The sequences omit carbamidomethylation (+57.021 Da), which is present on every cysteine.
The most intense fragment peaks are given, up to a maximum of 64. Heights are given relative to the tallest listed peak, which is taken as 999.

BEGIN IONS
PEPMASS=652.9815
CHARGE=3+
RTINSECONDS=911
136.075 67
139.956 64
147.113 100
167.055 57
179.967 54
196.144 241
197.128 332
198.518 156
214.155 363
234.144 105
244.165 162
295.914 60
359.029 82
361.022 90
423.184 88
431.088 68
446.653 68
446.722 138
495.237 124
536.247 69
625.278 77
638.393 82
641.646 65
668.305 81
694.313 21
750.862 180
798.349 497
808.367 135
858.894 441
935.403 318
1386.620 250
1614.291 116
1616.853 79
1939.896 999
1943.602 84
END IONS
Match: QITDISHNLHSSESSSSK
Assignment confidence: 0.90
PTMs: none
Monoisotopic mass: 1955.9185 Da
Precursor error: +2.1 ppm
Intensity explained: 30%
Cleavages seen: 6 of 17
Source protein: Cytochrome P450 (SMACR_05258, A0A8S8ZUG8)
Protein positions: 272-289
Neutral mass: 1955.923 Da
Order taken from the database: Q1-I5, S6-L9, S11-E13
Fragment assignments:
- 147.113: y(1)
- 234.144: y(2)
- 495.237: y(5)
- 798.349: y(8)
- 935.403: y(9)
- 1386.620: y(13)
- 214.155: a(2)

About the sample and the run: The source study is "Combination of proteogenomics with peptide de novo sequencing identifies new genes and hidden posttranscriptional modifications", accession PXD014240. The sample derives from Sordaria macrospora. The digest was prepared with trypsin.